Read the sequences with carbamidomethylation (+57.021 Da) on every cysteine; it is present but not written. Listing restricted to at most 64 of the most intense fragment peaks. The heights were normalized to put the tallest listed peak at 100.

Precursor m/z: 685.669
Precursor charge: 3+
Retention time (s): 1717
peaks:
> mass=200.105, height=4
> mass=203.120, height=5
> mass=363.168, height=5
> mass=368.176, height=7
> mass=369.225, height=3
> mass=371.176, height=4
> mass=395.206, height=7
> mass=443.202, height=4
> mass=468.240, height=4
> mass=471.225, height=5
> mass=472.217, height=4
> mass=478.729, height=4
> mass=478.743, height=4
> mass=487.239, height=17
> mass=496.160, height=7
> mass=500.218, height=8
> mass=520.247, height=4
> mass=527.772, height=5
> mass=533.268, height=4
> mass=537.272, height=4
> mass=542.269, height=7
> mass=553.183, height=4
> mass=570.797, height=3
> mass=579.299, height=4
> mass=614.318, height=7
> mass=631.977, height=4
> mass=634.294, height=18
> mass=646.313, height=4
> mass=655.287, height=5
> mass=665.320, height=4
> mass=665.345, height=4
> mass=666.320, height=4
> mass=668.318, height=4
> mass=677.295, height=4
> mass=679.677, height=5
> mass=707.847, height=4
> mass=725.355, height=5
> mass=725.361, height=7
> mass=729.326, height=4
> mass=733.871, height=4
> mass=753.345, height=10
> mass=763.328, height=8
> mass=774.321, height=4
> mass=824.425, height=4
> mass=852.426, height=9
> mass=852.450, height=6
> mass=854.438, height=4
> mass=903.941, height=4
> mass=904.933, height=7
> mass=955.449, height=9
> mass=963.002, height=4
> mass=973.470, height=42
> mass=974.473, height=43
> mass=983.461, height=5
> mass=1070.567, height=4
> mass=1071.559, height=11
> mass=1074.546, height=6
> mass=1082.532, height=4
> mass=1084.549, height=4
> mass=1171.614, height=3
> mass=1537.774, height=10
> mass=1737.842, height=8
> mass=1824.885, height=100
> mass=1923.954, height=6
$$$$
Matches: {"MVSAEASAHVVPLENGGGSSR": 0.99}
Modified residues: none; Explained intensity: 60%; Bonds covered: 11 of 20; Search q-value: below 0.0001; Source protein: PAS-containing EAL phosphodiesterase (CCNA_01140, A0A0H3C782); Position in protein: 218-238; Measured neutral mass: 2053.985 Da
Matched peaks: 203.12 -> a2 | 371.18 -> b4-H2O | 395.21 -> internal SAHV | 478.73 -> y10-NH3++ | 487.24 -> y10++ | 500.22 -> b5-H2O | 520.25 -> y6 | 527.77 -> y11-H2O++ | 634.29 -> y7 | 725.36 -> y15-NH3++ | 729.33 -> b8-H2O | 733.87 -> y15++ | 763.33 -> y8 | 903.94 -> y19-H2O++ | 973.47 -> y10 | 974.47 -> y10 M+1 | 983.46 -> b10 | 1082.53 -> b11 | 1171.61 -> y12 | 1537.77 -> y16 | 1737.84 -> y18 | 1824.89 -> y19 | 1923.95 -> y20

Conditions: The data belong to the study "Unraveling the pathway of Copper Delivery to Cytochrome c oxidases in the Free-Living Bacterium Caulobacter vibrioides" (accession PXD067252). The biological source of the sample is Caulobacter vibrioides NA1000. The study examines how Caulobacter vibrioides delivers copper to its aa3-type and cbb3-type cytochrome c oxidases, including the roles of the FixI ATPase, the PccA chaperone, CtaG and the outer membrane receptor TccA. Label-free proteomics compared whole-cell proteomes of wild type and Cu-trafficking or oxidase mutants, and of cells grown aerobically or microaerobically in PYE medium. Conditions of this sample: strain: NA1000; material: whole cells. The protease used was trypsin. Instrument: timsTOF Pro.